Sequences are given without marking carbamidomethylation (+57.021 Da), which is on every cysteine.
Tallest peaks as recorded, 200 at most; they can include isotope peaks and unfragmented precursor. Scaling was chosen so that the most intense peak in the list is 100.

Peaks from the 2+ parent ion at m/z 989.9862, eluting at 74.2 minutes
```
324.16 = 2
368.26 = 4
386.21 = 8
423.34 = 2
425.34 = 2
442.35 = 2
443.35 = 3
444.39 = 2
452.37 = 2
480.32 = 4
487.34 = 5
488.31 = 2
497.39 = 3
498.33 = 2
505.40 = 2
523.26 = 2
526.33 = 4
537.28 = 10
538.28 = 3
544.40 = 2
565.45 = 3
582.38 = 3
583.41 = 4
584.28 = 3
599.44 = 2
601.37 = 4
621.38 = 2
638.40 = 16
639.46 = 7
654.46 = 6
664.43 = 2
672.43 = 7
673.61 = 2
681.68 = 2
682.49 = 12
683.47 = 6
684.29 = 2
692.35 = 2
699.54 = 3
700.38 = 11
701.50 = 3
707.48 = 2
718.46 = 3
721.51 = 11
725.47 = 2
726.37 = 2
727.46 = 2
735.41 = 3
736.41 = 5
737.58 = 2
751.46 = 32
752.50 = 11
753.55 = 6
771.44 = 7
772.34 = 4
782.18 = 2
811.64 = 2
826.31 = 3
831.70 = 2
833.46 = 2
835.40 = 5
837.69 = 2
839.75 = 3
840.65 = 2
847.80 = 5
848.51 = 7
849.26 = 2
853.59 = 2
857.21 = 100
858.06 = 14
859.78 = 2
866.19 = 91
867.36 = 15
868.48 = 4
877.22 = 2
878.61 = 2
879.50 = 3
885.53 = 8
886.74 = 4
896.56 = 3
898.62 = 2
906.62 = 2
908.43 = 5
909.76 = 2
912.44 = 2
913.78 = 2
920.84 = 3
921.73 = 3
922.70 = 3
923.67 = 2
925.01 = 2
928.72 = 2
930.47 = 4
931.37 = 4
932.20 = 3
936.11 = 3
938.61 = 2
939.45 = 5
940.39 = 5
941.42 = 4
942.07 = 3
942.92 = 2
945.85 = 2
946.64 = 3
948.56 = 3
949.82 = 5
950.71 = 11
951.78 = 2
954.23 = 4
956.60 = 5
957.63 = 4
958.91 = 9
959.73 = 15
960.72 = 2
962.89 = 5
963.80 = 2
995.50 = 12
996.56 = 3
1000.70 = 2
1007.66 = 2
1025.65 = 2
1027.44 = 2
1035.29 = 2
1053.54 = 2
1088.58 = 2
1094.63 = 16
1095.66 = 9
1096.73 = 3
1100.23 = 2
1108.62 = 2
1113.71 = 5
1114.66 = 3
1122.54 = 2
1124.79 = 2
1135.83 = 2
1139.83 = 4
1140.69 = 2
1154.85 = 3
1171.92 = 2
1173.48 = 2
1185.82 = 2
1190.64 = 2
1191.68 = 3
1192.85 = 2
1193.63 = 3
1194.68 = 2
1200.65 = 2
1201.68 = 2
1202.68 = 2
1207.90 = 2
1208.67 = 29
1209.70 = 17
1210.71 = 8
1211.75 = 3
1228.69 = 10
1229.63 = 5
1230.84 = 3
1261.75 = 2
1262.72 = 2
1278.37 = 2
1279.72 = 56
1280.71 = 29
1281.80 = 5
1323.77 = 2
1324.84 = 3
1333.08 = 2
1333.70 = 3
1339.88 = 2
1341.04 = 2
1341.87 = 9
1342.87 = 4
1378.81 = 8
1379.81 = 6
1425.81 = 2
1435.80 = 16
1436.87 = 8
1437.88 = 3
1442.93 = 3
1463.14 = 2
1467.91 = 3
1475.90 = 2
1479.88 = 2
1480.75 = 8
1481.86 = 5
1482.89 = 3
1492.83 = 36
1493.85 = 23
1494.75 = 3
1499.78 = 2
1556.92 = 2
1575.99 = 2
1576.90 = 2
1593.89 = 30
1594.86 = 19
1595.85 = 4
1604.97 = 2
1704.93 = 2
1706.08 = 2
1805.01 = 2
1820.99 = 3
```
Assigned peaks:
m/z 480.32: y4
m/z 537.28: y5 +G
m/z 638.40: y6 +T
m/z 751.46: y7 +I
m/z 995.50: y9 +ED
m/z 1094.63: y10 +V
m/z 1208.67: y11 +N
m/z 1279.72: y12 +A
m/z 1378.81: y13 +V
m/z 1435.80: y14 +G
m/z 1492.83: y15 +G
m/z 1593.89: y16 +T
m/z 866.19: y17 2+ +H
m/z 386.21: b3 +TFH
m/z 487.34: b4 +T
m/z 544.40: b5 +G
m/z 601.37: b6 +G
m/z 700.38: b7 +V
m/z 771.44: b8 +A
m/z 885.53: b9 +N
m/z 1113.71: b11 +VE
m/z 1228.69: b12 +D
m/z 1341.87: b13 +I
m/z 1805.01: b18
m/z 621.38: y6-NH3
m/z 848.51: y8-H2O
m/z 1190.64: y11-H2O
m/z 1191.68: y11-NH3
m/z 1262.72: y12-NH3
m/z 857.21: y17-H2O 2+
m/z 368.26: b3-H2O
m/z 526.33: b5-H2O
m/z 583.41: b6-H2O
m/z 682.49: b7-H2O
m/z 1323.77: b13-H2O
m/z 1425.81: b14-NH3
m/z 672.43: a7
m/z 956.60: a10
m/z 1200.65: a12
m/z 488.31: b4 isotope
m/z 538.28: y5 isotope
m/z 639.46: y6 isotope
m/z 683.47: b7-H2O isotope
m/z 701.50: b7 isotope
m/z 752.50: y7 isotope
m/z 772.34: b8 isotope
m/z 996.56: y9 isotope
m/z 1095.66: y10 isotope
m/z 1114.66: b11 isotope
m/z 1192.85: y11-NH3 isotope
m/z 1209.70: y11 isotope
m/z 1229.63: b12 isotope
m/z 1280.71: y12 isotope
m/z 1342.87: b13 isotope
m/z 1379.81: y13 isotope
m/z 1436.87: y14 isotope
m/z 1493.85: y15 isotope
m/z 1594.86: y16 isotope
Likeliest peptide: TFHTGGVANVEDITGGFTR
Confidence in the match: confident, 99%
Calculated mass: 1977.9545 Da
Precursor mass error: +1.7 ppm
Share of listed intensity explained: 63%
Source protein: DNA-directed RNA polymerase subunit beta' (rpoC, Q5ZZS2)
Location: 1138-1156
Protein's organism: Mesomycoplasma hyopneumoniae
Precursor neutral mass: 1977.958 Da
Residues the ladder does not order: T1-F2, G16-T18

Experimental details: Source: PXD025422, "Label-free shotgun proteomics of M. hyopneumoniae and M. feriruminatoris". The study's record names Mesomycoplasma hyopneumoniae 232 and Mycoplasma feriruminatoris. Conditions of this sample: strain: 232; material: cells; medium: Hayflick medium without glucose with 0.5% sodium pyruvate; time: 48 h growth. Cleavage enzyme: trypsin. Fragmentation was carried out by CID, with LTQ Orbitrap Velos as the instrument. Low-resolution MS/MS; allow 0.5 m/z on fragment masses.